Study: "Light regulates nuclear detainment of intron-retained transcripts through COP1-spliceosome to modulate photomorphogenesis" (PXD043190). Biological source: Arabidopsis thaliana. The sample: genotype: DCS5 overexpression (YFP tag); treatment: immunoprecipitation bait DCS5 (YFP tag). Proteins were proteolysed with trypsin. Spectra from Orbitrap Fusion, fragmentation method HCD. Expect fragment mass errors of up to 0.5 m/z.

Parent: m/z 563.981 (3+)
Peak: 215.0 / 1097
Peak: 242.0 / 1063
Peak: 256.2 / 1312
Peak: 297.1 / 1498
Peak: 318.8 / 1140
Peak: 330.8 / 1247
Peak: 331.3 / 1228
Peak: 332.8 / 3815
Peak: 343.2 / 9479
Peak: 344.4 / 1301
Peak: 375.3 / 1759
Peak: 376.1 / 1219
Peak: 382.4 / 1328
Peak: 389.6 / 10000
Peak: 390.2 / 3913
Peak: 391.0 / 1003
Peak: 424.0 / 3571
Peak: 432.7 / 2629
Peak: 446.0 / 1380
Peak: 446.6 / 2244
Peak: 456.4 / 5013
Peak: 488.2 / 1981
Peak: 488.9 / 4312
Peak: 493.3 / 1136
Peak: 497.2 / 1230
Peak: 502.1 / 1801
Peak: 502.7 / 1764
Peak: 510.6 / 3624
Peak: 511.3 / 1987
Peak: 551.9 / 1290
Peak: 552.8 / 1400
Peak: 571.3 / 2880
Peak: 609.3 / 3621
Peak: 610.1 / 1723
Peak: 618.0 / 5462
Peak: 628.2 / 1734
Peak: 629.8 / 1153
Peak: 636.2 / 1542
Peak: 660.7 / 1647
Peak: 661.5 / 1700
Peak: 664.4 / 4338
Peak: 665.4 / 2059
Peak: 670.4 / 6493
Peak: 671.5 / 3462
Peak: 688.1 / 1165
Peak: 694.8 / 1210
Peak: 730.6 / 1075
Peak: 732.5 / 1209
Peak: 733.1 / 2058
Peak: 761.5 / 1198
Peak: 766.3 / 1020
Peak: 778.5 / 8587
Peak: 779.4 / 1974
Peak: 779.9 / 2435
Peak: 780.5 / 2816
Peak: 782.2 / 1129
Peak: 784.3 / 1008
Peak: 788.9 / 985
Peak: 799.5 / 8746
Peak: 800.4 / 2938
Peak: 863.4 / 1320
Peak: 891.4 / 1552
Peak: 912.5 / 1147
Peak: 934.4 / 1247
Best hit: HRELGANLEVDIPVK [very strong]
Modified residues: none; Molecular formula: C74H124N22O23; Calculated mass: 1688.9210 Da; Residues the ladder does not order: H1-A6, P13-K15
Assignments:
343.2: y3 +PVK
456.4: y4 +I
571.3: y5 +D
670.4: y6 +V
799.5: y7 +E
912.5: y8 +L
664.4: b6
332.8: b6²⁺
778.5: b7 +N
389.6: b7²⁺
510.6: b9²⁺ +LE
618.0: b11²⁺ +VD
665.4: b6 13C
671.5: y6 13C
779.4: b7 13C
800.4: y7 13C